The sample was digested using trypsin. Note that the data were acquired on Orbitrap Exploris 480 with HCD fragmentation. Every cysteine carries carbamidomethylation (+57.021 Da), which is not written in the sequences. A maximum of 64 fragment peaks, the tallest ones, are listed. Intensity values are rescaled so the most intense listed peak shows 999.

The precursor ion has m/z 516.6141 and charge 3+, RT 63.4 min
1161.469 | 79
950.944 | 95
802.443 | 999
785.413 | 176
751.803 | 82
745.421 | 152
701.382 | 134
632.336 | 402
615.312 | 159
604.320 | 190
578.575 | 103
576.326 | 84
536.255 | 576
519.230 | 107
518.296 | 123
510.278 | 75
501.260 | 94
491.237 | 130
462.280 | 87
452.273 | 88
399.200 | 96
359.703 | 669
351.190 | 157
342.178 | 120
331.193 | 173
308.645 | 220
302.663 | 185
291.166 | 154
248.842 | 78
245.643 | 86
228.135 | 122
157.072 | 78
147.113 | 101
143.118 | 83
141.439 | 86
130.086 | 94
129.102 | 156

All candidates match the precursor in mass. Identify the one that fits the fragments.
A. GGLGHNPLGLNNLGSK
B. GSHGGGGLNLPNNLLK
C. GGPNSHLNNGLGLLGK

A (GGLGHNPLGLNNLGSK).

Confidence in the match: secure, 99%
Peak assignments:
y8	802.44
b6	536.26
y6	632.34
b7-NH3++	308.65
b9-H2O	785.41
y1-H2O	129.10
y3	291.17
y7	745.42
y5	518.30
b3	228.14
int LNN	342.18
b6-NH3	519.23
y1	147.11
int GLNN	399.20
y1-NH3	130.09